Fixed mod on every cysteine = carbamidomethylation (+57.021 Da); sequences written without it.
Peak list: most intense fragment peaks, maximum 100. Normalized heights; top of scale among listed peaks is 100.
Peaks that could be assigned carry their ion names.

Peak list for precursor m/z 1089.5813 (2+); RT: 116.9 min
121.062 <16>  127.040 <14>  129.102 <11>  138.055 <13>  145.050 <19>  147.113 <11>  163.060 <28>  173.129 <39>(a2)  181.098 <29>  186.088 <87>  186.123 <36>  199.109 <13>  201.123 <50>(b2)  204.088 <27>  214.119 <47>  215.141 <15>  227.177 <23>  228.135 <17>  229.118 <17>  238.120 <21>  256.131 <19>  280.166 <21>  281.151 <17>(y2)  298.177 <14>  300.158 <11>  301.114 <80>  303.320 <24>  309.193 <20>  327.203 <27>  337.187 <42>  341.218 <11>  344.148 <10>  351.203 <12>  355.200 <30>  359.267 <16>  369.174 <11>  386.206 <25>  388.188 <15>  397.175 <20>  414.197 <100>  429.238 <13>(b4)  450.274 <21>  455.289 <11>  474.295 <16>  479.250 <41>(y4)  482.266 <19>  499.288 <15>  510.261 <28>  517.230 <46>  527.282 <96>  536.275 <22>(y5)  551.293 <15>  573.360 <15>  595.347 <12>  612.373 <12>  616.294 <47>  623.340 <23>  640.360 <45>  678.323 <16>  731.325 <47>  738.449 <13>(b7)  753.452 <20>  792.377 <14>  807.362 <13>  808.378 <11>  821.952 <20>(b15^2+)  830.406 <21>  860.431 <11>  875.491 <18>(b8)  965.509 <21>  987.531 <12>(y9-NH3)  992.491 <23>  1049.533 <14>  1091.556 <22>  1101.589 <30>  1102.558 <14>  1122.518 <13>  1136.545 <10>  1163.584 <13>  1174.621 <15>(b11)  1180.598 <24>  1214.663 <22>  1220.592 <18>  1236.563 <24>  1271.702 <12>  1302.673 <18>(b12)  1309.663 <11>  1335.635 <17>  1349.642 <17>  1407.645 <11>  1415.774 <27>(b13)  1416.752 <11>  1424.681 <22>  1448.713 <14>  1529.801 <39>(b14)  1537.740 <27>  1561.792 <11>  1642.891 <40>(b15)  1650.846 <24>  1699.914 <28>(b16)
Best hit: TVLDPLVHQGNQLNLGPTVY
Estimated confidence: confident
Chemical formula: C98H156N26O30; Calculated monoisotopic mass: 2177.1481 Da; Mass error: -0.0 ppm; Intensity explained: 17%; Cleavages seen: 11 of 19; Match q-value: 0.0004; Measured neutral mass: 2177.148 Da

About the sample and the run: Protease for the digest: trypsin. How were the ions fragmented? By HCD.